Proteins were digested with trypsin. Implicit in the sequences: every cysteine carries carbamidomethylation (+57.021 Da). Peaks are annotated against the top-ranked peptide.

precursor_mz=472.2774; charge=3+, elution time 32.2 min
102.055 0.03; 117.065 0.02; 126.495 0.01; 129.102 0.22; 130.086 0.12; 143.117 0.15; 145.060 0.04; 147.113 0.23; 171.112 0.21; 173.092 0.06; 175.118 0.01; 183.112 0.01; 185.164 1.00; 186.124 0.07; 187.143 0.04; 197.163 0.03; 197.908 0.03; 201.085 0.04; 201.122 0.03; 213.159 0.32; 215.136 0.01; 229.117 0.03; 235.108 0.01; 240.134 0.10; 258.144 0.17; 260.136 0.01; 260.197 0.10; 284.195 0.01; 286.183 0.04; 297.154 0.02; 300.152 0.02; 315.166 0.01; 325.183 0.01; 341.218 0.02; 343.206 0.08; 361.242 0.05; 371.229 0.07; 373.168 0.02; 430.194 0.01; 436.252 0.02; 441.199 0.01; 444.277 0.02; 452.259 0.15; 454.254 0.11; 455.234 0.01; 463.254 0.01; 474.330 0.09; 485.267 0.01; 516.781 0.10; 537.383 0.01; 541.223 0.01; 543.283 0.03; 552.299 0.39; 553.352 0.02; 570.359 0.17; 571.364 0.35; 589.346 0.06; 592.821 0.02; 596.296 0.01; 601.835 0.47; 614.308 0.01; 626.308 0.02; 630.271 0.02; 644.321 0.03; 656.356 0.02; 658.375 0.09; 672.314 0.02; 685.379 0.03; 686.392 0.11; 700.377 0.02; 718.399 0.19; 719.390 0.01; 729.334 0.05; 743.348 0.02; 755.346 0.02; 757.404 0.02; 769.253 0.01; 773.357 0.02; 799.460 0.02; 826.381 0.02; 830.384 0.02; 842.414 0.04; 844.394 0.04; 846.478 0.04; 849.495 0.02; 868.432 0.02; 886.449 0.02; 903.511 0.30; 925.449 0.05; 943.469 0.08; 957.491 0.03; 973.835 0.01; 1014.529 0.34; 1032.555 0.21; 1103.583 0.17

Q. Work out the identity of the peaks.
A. E immonium at 102.055 | y1-H2O at 129.102 | y1-NH3 at 130.086 | internal-VA-CO at 143.117 | y1 at 147.113 | internal-VA at 171.112 | internal-AE-CO at 173.092 | a2 at 185.164 | internal-GK at 186.124 | internal-IT-CO at 187.143 | internal-AE at 201.085 | internal-DI-CO at 201.122 | b2 at 213.159 | internal-IT at 215.136 | internal-DI at 229.117 | internal-KE-H2O at 240.134 | internal-KE at 258.144 | y2 at 260.197 | internal-IVA at 284.195 | internal-EGK-H2O at 297.154 | internal-VAE at 300.152 | internal-EGK at 315.166 | y3 at 361.242 | internal-KED at 373.168 | internal-GKED at 430.194 | y8 2+ at 452.259 | y4 at 474.330 | y9 2+ at 516.781 | y10 2+ at 552.299 | y11-H2O 2+ at 592.821 | y11 2+ at 601.835 | y12 2+ at 658.375 | y6 at 718.399 | y8 at 903.511 | y9 at 1032.555 | y10 at 1103.583

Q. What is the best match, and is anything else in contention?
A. VIVAEGKEDITIK (confidence 99%)

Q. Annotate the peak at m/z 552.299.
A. m/z 552.299 is y10 2+: the last 10 residues (AEGKEDITIK), charge 2+.

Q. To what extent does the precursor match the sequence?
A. The theoretical m/z is 472.2766, which gives an error of +1.7 ppm.

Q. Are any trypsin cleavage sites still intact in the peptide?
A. Yes: after K7 (1 in all).

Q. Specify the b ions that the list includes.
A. b2.